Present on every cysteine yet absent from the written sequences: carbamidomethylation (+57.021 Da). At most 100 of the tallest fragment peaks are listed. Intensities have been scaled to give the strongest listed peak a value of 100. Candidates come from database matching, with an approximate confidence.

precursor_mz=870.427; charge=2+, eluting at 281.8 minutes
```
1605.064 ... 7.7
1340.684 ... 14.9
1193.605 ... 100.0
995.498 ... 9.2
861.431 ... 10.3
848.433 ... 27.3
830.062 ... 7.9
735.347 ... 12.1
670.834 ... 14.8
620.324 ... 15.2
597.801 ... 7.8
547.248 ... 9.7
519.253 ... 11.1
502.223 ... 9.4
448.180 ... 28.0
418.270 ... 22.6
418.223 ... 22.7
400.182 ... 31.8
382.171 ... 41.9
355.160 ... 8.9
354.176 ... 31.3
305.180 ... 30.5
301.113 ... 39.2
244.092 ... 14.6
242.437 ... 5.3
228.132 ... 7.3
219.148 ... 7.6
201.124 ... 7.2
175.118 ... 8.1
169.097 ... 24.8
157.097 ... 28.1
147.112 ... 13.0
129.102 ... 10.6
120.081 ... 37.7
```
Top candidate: VGAGDFPTFLDSDIGTK, 99%
Elemental formula: C78H118N18O27
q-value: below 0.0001
Residues the ladder does not order: V1-G2, G4-D5, P7-T8, S12-D13, G15-T16
Fragment ions: 120.08: Imm-F, 129.10: a2, 147.11: y1, 157.10: b2, 228.13: b3, 244.09: int AGD, 301.11: int GAGD, 305.18: y3, 382.17: b5-H2O, 400.18: b5, 418.27: y4, 519.25: a6, 547.25: b6, 620.32: y6, 670.83: y12^2, 735.35: y7, 848.43: y8, 861.43: precursor-H2O^2, 995.50: y9, 1193.61: y11, 1340.68: y12

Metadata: The origin of the sample is Trichoplax sp. H2. Sample conditions: material: whole animals. Digestion of the proteins employed trypsin. MS instrument: Q Exactive | fragmentation: HCD.